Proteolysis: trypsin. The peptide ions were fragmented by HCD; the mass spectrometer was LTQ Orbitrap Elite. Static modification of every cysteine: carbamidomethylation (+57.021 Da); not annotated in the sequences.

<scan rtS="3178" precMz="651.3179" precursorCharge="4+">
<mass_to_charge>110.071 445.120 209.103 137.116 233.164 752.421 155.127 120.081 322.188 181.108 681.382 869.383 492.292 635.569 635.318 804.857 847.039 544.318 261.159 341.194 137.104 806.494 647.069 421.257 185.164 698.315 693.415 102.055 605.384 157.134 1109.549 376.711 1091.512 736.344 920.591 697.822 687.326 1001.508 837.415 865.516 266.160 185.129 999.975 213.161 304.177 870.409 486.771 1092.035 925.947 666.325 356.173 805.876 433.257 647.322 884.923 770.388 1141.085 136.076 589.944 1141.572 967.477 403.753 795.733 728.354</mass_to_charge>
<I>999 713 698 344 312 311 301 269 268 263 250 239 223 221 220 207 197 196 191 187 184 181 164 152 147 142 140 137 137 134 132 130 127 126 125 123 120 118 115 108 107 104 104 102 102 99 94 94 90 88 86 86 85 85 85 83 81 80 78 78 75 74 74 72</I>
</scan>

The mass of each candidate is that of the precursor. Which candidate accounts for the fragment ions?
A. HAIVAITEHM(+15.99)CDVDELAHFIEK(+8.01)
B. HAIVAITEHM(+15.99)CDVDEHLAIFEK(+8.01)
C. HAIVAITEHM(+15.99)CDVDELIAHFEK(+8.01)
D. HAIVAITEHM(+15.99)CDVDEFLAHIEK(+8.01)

A, peptide HAIVAITEHM(+15.99)CDVDELAHFIEK(+8.01).

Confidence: confident
What each peak is: 155.127 -> y1 +K(+8.01); 544.318 -> y4 +FIE; 681.382 -> y5 +H; 341.194 -> y5++; 752.421 -> y6 +A; 376.711 -> y6++; 865.516 -> y7 +L; 433.257 -> y7++; 589.944 -> y14+++; 1091.512 -> y18++; 209.103 -> b2 +HA; 322.188 -> b3 +I; 421.257 -> b4 +V; 492.292 -> b5 +A; 605.384 -> b6 +I; 486.771 -> b9++ +TEH; 697.822 -> b12++ +M(+15.99)CD; 804.857 -> b14++ +VD; 869.383 -> b15++ +E; 137.116 -> y1-H2O; 266.160 -> y2-H2O; 304.177 -> b3-H2O; 181.108 -> a2; 635.318 -> prec-CH4SO++++; 647.069 -> prec-NH3++++; 157.134 -> internal AI-CO; 185.129 -> internal AI; 185.164 -> internal IV-CO; 213.161 -> internal IV; 233.164 -> internal FI-CO; 261.159 -> internal FI; 356.173 -> internal AHF; 102.055 -> imm(E); 110.071 -> imm(H); 120.081 -> imm(F); 635.569 -> prec-CH4SO++++ iso1; 647.322 -> prec-NH3++++ iso1